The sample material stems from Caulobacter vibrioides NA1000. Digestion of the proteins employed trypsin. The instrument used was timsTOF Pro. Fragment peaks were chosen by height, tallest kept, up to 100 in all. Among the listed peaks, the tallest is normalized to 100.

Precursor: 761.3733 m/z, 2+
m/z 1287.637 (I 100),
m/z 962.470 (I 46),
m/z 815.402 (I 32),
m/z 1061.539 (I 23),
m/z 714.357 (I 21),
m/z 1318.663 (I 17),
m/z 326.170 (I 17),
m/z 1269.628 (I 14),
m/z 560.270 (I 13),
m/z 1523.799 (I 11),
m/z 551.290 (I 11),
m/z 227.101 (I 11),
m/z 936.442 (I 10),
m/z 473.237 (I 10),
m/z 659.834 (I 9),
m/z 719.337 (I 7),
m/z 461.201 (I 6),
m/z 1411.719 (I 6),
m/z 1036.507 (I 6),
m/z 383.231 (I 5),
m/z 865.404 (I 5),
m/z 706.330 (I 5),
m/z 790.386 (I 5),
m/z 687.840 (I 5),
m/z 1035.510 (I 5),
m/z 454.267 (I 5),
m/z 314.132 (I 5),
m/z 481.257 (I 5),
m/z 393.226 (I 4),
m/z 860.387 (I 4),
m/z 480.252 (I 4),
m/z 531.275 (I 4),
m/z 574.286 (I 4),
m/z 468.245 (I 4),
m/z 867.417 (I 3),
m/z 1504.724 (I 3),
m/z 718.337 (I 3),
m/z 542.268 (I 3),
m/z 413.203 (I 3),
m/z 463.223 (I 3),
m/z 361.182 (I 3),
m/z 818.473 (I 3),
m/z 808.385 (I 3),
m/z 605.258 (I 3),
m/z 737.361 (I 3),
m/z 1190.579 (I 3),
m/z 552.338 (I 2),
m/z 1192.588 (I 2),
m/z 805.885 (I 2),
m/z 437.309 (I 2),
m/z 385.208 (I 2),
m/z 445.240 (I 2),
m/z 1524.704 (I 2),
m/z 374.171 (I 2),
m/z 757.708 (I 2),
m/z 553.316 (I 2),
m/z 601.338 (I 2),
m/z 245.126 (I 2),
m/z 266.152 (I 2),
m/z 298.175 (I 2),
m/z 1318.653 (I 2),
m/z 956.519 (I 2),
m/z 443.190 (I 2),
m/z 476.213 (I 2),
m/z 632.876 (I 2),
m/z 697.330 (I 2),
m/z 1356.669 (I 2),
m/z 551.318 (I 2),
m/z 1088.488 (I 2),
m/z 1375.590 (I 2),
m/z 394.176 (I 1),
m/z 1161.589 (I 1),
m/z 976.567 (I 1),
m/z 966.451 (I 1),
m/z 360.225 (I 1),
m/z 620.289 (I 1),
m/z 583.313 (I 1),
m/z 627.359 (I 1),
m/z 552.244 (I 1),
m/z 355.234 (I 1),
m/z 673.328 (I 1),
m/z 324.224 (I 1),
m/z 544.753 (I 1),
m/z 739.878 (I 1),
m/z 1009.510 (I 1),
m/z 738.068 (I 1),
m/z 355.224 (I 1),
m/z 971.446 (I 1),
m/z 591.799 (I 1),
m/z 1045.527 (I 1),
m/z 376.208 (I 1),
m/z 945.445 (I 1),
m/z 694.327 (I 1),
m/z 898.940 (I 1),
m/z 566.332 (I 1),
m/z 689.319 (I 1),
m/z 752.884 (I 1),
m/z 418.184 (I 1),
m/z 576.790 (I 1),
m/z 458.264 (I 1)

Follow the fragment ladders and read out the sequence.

The uncharged mass of the precursor at m/z 761.3733 (2+) is 1520.732 Da.

The y series goes from the C-terminus, and its starting value is water plus a proton (19.018):
y? 393.226: +374.208 = an unassigned stretch
y? 480.252: +87.026 = S
y? 551.290: +71.038 = A
y? 714.357: +163.067 = Y
y? 815.402: +101.045 = T
y? 962.470: +147.068 = F
y? 1061.539: +99.069 = V
y? 1190.579: +129.040 = E
y? 1287.637: +97.058 = P
Step from the last y ion to MH+: 234.10 = a gap that could be A + Y, or F + S, or H + P

b-ion series, N-terminus onward, starting at 1.007 (a proton):
b? 461.201: +460.194 = an unassigned stretch
b? 560.270: +99.069 = V
b? 808.385: +248.115 = a gap that could be F + T
b? 971.446: +163.061 = Y

Result: {234.10}PEVFTYAS{374.208}, incomplete where a mass is shown.

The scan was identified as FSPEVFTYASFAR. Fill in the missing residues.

Gap 234.10 -> FS (234.100)
Gap 374.208 -> FAR (374.207)
Peptide mass: 1520.730 Da (calculated).

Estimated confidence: confident, 99%
Fragment matches: 227.101 -> internal-PE; 314.132 -> internal-SPE; 326.170 -> internal-PEV; 393.226 -> y3; 413.203 -> internal-SPEV; 443.190 -> b4-H2O; 461.201 -> b4; 463.223 -> y4-NH3; 473.237 -> internal-PEVF; 480.252 -> y4; 531.275 -> y9^2; 542.268 -> b5-H2O; 551.290 -> y5; 560.270 -> b5; 574.286 -> internal-PEVFT; 687.840 -> y12^2; 689.319 -> b6-H2O; 697.330 -> y6-NH3; 714.357 -> y6; 790.386 -> b7-H2O; 808.385 -> b7; 815.402 -> y7; 945.445 -> y8-NH3; 962.470 -> y8; 971.446 -> b8; 1061.539 -> y9; 1190.579 -> y10; 1269.628 -> y11-H2O; 1287.637 -> y11; 1356.669 -> y12-H2O
Probable second peptide in the scan: TTPSVVAFLEDGER/2 at m/z 760.88, with 361.182 -> y3; 718.337 -> y6; 865.404 -> y7; 936.442 -> y8; 1035.510 -> y9; 1318.663 -> y12